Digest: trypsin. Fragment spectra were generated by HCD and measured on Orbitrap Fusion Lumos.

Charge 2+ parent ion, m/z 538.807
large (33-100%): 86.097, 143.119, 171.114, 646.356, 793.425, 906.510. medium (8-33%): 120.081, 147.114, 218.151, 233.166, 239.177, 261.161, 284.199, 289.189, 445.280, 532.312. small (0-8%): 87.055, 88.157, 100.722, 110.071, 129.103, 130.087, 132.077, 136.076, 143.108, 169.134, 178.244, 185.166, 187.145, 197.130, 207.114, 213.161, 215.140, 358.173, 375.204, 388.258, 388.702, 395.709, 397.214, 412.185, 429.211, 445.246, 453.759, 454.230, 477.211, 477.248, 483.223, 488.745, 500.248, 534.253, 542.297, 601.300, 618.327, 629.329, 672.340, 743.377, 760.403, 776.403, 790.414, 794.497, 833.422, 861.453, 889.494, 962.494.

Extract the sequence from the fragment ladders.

Precursor m/z 538.807 at 2+ works out to 1075.599 Da neutral mass.

y fragments, read from the C-terminus, starting with one water and one proton (19.018):
y1 147.114: +128.096 = K
y2 218.151: +71.037 = A
y3 289.189: +71.038 = A
y4 388.258: +99.069 = V
y5 445.280: +57.022 = G
y6 532.312: +87.032 = S
y7 646.356: +114.044 = N
y8 793.425: +147.069 = F
y9 906.510: +113.085 = L/I
Subtracting the last y ion from MH+: 170.10 = possibly A + V, or G + L/I (order not shown)

The b series goes from the N-terminus, and its starting value is a proton (1.007):
b2 171.114: +170.107 = possibly A + V, or G + L/I (order not shown)
b3 284.199: +113.085 = L/I

Reading, N- to C-terminus: <gap 170.107>LFNSGVAAK (unresolved stretches are given as masses). Leu and Ile weigh the same, so both are written L.

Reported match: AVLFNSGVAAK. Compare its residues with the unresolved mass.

Gap 170.107 -> AV (170.106)
The peptide's calculated mass is 1075.603 Da.

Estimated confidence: near certain
Ion assignments:
- 86.097: immonium L/I
- 87.055: immonium N
- 120.081: immonium F
- 129.103: y1-H2O
- 130.087: y1-NH3
- 143.119: a2
- 147.114: y1
- 171.114: b2
- 185.166: internal-VL-CO
- 213.161: internal-VL
- 218.151: y2
- 233.166: internal-LF-CO
- 261.161: internal-LF
- 284.199: b3
- 289.189: y3
- 358.173: internal-NSGV
- 375.204: internal-LFN
- 388.258: y4
- 388.702: y8-NH3++
- 397.214: y8++
- 445.246: y9-NH3++
- 445.280: y5
- 453.759: y9++
- 532.312: y6
- 629.329: y7-NH3
- 646.356: y7
- 672.340: b7-NH3
- 776.403: y8-NH3
- 793.425: y8
- 906.510: y9